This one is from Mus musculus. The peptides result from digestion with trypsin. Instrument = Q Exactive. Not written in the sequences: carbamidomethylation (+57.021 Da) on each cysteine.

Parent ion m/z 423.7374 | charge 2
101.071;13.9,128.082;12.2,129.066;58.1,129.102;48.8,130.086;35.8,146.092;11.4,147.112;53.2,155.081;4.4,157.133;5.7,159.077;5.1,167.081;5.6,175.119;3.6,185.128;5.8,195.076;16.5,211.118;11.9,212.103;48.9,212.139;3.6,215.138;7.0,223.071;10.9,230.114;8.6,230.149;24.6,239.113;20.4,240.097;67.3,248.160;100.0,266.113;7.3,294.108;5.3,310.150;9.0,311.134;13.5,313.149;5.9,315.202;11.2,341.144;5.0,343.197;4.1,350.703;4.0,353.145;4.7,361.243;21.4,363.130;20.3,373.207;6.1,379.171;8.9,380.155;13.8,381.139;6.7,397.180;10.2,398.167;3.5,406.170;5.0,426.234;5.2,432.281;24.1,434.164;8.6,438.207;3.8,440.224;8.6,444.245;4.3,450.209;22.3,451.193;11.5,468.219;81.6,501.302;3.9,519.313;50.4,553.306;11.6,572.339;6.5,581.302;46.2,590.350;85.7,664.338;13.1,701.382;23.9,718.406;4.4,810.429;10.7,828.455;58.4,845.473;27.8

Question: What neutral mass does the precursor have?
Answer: A neutral mass of 845.460 Da follows from (m/z − 1.00728) × 2.

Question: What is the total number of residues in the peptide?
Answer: Number of residues: 8.

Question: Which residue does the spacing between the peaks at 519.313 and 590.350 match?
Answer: Gap: 71.037 | Match: alanine (A) | Residue mass: 71.037

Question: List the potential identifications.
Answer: QQASAITK (99%)

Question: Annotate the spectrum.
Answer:
147.112  y1
248.160  y2
361.243  y3
432.281  y4
519.313  y5
590.350  y6
718.406  y7
129.102  y1-H2O
130.086  y1-NH3
230.149  y2-H2O
501.302  y5-H2O
572.339  y6-H2O
701.382  y7-NH3
350.703  y7-H2O^2+
239.113  b2-H2O
240.097  b2-NH3
310.150  b3-H2O
311.134  b3-NH3
397.180  b4-H2O
398.167  b4-NH3
468.219  b5-H2O
581.302  b6-H2O
101.071  a1
157.133  internal-AI-CO
159.077  internal-AS
185.128  internal-AI
212.103  internal-ASA-H2O
215.138  internal-IT
230.114  internal-ASA
343.197  internal-ASAI
373.207  internal-SAIT

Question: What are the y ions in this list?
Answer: y1, y2, y3, y4, y5, y6 and y7.

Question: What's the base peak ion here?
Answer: Ion: y2. m/z: 248.160. Corresponds to the last 2 residues (TK), charge 1+.